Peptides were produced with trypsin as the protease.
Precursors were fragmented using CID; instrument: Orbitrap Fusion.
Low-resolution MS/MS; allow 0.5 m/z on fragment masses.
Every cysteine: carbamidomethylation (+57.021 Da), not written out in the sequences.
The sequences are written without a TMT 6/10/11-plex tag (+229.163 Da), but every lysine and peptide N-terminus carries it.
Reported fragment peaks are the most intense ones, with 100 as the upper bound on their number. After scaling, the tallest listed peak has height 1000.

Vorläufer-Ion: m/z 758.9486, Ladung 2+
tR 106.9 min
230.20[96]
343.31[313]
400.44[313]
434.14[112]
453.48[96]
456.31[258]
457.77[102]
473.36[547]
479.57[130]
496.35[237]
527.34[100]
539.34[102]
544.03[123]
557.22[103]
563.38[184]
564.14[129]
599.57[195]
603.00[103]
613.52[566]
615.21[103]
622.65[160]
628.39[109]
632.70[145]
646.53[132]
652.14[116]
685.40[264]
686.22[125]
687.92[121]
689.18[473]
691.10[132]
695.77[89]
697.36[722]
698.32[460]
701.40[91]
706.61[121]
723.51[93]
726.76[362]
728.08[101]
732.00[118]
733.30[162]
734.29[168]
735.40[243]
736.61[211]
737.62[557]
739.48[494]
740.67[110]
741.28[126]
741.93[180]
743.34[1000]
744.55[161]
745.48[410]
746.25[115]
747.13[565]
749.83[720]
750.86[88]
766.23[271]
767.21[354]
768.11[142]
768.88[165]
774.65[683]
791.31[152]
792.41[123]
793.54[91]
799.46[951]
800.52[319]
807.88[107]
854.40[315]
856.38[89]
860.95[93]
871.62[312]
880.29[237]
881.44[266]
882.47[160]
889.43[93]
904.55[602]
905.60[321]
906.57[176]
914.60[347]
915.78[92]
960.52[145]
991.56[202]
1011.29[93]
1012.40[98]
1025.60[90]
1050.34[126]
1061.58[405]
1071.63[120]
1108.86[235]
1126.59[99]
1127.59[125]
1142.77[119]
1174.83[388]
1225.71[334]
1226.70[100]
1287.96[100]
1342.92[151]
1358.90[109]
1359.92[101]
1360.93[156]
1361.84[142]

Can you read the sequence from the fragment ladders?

The precursor ion (m/z 758.9486, charge 2+) has a neutral mass of 1515.883 Da.

y ladder from the C-terminus, baseline water + proton = 19.018:
y? 646.53: +627.51 = residues not identified by this step
y? 774.65: +128.12 = Q
y? 889.43: +114.78 = D
y? 960.52: +71.09 = A
y? 1061.58: +101.06 = T
y? 1174.83: +113.25 = L/I
Remainder from the last y ion to MH+: 342.06 = L/I with the terminal +229.16

In the b series, reading runs from the N-terminus and begins at a proton (1.007):
b1 343.31: +342.30 = L/I with the terminal +229.16
b2 456.31: +113.00 = L/I
b4 628.39: +172.08 = a gap (could be A + T, or D + G, in either order)
b5 743.34: +114.95 = D
b6 871.62: +128.28 = Q
b8 1071.63: +200.01 = a gap (could be A + E, or L/I + S, or T + V, in either order)
b9 1142.77: +71.14 = A
b11 1342.92: +200.15 = a gap (could be A + E, or L/I + S, or T + V, in either order)
Step from the last b ion to MH+ less water: 155.96 = R

Partial sequence: LLTADQ[200.01]A[200.15]R. Any L could be I.

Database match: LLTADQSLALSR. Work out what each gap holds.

Gap 200.01 -> SL (200.116)
Gap 200.15 -> LS (200.116)
Its calculated mass is 1515.882 Da, and the precursor gives 1515.883.

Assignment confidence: secure, 99%
Ions assigned:
343.31 b1
456.31 b2
539.34 b3-H2O
628.39 b4
646.53 y6
743.34 b5
749.83 parent-H2O++
774.65 y7
871.62 b6
889.43 y8
960.52 y9
1061.58 y10
1071.63 b8
1142.77 b9
1174.83 y11
1342.92 b11